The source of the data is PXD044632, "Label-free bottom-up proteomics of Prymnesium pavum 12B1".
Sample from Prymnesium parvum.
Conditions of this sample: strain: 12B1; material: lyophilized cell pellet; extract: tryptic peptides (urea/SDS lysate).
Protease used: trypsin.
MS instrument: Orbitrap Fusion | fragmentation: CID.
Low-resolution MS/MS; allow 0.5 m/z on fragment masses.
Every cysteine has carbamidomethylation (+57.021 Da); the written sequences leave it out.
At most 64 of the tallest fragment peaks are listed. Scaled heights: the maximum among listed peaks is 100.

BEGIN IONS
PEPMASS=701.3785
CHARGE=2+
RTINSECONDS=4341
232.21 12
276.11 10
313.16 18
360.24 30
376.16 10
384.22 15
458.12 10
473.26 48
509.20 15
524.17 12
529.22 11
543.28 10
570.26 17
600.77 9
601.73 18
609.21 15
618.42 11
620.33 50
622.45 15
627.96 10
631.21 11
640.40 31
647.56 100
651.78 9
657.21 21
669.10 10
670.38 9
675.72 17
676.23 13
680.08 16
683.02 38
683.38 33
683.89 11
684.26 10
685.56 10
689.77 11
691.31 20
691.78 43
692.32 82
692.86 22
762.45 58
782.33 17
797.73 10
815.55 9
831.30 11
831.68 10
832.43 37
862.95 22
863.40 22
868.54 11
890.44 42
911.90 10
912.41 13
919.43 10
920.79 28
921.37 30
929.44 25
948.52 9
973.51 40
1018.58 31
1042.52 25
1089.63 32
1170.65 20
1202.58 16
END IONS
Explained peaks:
y(2) 232.21
b(3) 313.16
y(3) 360.24
b(4) 384.22
y(4) 473.26
y(5) 620.33
b(6)-H2O 622.45
b(6) 640.40
y(6) 691.31
p-H2O 2+ 692.32
y(7) 762.45
b(8) 782.33
y(8) 890.44
b(9)-NH3 912.41
b(9) 929.44
y(9) 1018.58
b(10) 1042.52
y(10) 1089.63
b(11) 1170.65
y(11) 1202.58
Match: AQLAQQAAFLQGR, probability 0.99
Molecular formula: C61H100N20O18 | Cleavages seen: 10 of 12 | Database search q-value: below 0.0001 | Source protein: Endoplasmic reticulum vesicle transporter C-terminal domain-containing protein (AB1Y20_010665, A0AB34IP82) | Location: 173-185 | Protein's organism: Prymnesium parvum | Measured neutral mass: 1400.742 Da